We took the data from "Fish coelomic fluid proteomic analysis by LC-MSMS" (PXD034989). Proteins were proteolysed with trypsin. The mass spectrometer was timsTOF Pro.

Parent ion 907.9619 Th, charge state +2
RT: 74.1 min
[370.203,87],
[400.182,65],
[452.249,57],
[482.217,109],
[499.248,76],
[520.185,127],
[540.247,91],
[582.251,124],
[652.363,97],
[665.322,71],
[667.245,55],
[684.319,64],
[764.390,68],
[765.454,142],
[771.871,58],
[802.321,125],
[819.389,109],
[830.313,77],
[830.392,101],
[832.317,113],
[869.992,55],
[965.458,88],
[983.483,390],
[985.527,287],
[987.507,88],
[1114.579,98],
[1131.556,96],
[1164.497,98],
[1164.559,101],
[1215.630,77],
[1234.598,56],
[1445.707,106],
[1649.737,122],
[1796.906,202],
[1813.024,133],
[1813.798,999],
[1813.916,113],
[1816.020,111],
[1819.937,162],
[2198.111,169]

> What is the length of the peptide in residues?
17 residues long.

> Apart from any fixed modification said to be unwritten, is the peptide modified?
No modification to report.

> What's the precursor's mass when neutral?
1813.909 Da, calculated as (m/z − 1.00728) × 2.

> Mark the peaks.
652.363,y6
765.454,y7 +L
985.527,y9 +GY
1114.579,y10 +E
1215.630,y11 +T
1445.707,y13 +ET
370.203,b4
499.248,b5 +E
830.392,b8 +TTE
1234.598,b12
764.390,y14-NH3++
482.217,b5-NH3
684.319,b7-NH3

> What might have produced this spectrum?
GNVVETTEGYLAYSAIK 99%

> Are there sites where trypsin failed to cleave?
No site was missed.

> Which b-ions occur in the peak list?
b4, b5, b8 and b12.

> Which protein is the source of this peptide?
Transferrin receptor protein 1 (LOC109102145, A0A8C2HDS1, Cyprinus carpio), residues 205 to 221.

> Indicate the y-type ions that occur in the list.
y6, y7, y9, y10, y11 and y13.